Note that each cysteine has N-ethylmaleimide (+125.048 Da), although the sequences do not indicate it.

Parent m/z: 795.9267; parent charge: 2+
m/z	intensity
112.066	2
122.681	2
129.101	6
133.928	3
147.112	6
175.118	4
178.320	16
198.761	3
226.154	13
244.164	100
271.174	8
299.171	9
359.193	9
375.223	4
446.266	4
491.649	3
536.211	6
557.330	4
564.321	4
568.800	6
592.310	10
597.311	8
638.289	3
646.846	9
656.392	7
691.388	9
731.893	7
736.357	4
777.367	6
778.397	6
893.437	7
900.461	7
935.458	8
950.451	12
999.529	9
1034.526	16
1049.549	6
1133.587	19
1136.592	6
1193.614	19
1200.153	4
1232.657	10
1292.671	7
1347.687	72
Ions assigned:
y1-H2O 129.10
y1 147.11
y2-H2O 226.15
y2 244.16
a4 271.17
b4 299.17
y3 359.19
y5 557.33
a7 564.32
y10 2+ 568.80
b7 592.31
y11 2+ 597.31
y12 2+ 646.85
y6 656.39
b8 691.39
y14 2+ 731.89
y8 900.46
b10 935.46
y9 999.53
b11 1034.53
b12 1133.59
y10 1136.59
y11 1193.61
b13 1232.66
y12 1292.67
b14 1347.69
Top hit: GAGLVGHVEDVVVDPK, very high, 99%
Theoretical neutral mass: 1589.8413 Da | Precursor mass error: -1.6 ppm | Backbone bonds with an ion: 12 of 15 | Residues whose order the peaks leave open: G1-A2, G3-L4, E9-D10

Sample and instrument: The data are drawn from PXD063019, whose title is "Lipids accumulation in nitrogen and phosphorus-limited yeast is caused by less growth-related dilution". The study's record names Yarrowia lipolytica and Rhodotorula toruloides. Conditions of this sample: strain: IFO0880; material: cells; method: label-free data-dependent acquisition, Orbitrap Fusion Lumos. Cleaved with trypsin. The fragmentation method was HCD.